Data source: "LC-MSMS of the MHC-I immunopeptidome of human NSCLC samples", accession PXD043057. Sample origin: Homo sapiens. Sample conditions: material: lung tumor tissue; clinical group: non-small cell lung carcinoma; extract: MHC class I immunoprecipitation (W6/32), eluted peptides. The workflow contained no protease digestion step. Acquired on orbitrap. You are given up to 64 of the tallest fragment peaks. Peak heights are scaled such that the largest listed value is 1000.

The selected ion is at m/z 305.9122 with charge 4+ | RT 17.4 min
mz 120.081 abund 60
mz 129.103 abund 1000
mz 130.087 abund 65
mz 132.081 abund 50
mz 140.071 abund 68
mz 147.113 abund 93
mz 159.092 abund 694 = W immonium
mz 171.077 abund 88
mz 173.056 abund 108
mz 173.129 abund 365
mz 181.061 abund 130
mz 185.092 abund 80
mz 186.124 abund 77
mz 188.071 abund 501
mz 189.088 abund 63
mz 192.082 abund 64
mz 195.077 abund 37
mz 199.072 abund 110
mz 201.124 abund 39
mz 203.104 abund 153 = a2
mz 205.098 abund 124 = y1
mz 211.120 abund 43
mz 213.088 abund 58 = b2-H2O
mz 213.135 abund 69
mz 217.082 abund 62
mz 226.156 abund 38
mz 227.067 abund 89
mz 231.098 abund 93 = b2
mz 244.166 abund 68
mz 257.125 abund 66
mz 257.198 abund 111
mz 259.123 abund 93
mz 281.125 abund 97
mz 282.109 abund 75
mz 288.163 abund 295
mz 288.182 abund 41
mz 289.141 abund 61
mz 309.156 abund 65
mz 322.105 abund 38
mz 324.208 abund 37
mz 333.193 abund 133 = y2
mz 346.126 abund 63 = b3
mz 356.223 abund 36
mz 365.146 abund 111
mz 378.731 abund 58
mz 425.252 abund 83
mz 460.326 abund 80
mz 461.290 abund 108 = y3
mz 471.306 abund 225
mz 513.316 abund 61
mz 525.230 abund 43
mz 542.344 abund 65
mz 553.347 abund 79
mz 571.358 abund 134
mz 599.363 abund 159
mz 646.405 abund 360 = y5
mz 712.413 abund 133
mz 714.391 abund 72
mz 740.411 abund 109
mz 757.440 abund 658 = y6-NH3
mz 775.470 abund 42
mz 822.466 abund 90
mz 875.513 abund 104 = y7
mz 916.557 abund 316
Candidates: {"TEDTQGKKKW": "almost certain, 99%"}
Molecular formula: C53H85N15O18
Calculated monoisotopic mass: 1219.6197 Da
Bonds covered: 6 of 9
Organism: Homo sapiens
Precursor neutral mass: 1219.620 Da
Residues whose order the peaks leave open: T1-E2, T4-Q5, G6-K7
Further peaks fit a co-eluting peptide: SLDGAARPK, 3+, precursor 305.51. Ions: 147.113 [y1]; 201.124 [b2]; 244.166 [y2]; 471.306 [y4]; 542.344 [y5]; 599.363 [y6]; 714.391 [y7]